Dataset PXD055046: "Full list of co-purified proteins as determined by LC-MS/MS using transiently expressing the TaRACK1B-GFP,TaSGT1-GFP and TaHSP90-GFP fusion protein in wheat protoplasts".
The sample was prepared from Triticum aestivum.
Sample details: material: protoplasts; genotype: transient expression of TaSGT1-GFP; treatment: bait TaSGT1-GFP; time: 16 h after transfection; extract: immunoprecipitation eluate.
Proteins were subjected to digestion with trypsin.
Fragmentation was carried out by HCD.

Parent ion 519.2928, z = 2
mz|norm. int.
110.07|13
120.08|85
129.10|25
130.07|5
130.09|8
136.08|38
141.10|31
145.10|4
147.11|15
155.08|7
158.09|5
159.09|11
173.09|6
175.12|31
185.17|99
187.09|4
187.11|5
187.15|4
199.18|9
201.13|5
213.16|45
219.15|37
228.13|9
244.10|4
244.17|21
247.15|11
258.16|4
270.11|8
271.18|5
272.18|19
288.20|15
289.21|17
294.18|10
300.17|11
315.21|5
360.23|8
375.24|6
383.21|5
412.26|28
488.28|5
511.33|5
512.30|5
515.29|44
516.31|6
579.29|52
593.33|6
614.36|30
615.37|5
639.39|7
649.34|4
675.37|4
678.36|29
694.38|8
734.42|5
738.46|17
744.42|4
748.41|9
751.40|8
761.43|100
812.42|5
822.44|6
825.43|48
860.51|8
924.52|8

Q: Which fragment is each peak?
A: 761.43 = y7-CH4SO | 185.17 = a2 | 120.08 = imm(F) | 579.29 = y5 | 825.43 = y7 | 213.16 = b2 | 515.29 = y5-CH4SO | 175.12 = y1 | 614.36 = y6-CH4SO | 678.36 = y6 | 288.20 = y2 | 360.23 = b3 | 375.24 = y3 | 271.18 = y2-NH3 | 158.09 = y1-NH3

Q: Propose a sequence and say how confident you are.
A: LVFVGM(+15.99)SLR (prob. 99%)

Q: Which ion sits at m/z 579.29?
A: The ion y5 accounts for m/z 579.29: the last 5 residues (GMSLR), charge 1+.

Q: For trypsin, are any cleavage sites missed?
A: There are none.

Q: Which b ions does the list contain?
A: b2 and b3.

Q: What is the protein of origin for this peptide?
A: Myb-like domain-containing protein (CFC21_088192, A0A9R1IJT5), residues 327 to 335 (shared; other genes: 3).